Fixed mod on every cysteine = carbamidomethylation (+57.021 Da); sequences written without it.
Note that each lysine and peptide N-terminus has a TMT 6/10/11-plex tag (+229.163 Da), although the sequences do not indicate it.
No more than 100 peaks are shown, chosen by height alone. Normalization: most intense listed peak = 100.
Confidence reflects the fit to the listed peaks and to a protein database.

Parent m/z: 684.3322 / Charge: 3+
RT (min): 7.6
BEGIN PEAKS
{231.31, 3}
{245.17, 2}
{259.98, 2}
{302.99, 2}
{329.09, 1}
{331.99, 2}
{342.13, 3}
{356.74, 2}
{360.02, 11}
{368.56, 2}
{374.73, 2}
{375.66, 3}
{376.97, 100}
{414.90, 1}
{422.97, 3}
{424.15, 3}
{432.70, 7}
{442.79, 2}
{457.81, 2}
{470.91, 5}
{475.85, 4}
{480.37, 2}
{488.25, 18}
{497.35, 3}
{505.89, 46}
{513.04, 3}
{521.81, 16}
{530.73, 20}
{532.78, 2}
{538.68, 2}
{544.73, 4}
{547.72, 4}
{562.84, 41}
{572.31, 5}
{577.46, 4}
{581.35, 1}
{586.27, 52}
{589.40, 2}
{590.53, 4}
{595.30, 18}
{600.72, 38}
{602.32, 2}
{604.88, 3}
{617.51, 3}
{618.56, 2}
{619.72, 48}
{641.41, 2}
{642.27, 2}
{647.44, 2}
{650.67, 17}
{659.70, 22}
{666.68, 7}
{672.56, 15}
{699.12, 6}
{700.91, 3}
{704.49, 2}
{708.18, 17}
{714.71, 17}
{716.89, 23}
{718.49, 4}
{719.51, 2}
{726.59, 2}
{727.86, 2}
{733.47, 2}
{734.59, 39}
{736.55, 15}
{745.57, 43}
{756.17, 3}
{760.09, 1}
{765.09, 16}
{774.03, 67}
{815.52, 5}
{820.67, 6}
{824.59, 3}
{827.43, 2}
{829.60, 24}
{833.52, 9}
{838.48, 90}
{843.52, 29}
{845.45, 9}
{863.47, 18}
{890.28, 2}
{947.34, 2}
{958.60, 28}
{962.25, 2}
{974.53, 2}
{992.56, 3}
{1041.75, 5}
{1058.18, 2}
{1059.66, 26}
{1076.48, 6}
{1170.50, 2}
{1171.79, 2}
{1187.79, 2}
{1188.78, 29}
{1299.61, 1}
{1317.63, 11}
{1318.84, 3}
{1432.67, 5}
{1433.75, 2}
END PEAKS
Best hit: EQINEDTEEDGGEK (prob. 0.99)
PTMs: only the fixed ones
Mass error: +0.2 ppm
Share of listed intensity explained: 65%
From protein: High mobility group nucleosome-binding domain-containing protein 5 (Hmgn5, Q9JL35)
Residues: 99-112
Taxon: Mus musculus
Neutral mass: 2049.975 Da
Order not shown by the fragments: E1-I3
Ion assignments:
530.73	b7++
547.72	y8++
562.84	y3
586.27	b8-H2O++
600.72	b3
604.88	y9++
619.72	y4
650.67	b9-H2O++
659.70	b9++
708.18	b10-H2O++
714.71	b4
716.89	b10++
734.59	y5
736.55	b11-H2O++
745.57	b11++
765.09	b12-H2O++
774.03	b12++
829.60	b13-H2O++
838.48	b13++
843.52	b5
863.47	y6
958.60	b6
992.56	y7
1041.75	b7-H2O
1059.66	b7
1188.78	b8
1317.63	b9
1432.67	b10
1433.75	b10 iso1

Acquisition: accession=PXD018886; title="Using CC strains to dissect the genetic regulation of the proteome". The sample analysed here came from Mus musculus. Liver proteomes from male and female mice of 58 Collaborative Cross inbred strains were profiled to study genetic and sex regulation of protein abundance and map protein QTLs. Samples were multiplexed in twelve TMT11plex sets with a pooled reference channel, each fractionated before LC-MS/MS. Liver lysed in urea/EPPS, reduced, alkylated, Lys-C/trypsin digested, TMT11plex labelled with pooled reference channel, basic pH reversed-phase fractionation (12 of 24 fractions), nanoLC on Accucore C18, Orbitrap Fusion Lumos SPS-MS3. Experimental condition: material: liver; strain: Collaborative Cross inbred strains (mixed); mixed: 10 Collaborative Cross mice of both sexes plus pooled reference channel. Enzymatic digestion was performed using trypsin. The instrument in this experiment was Orbitrap Fusion Lumos; ions were fragmented by CID. Fragment m/z values are accurate only to about 0.5.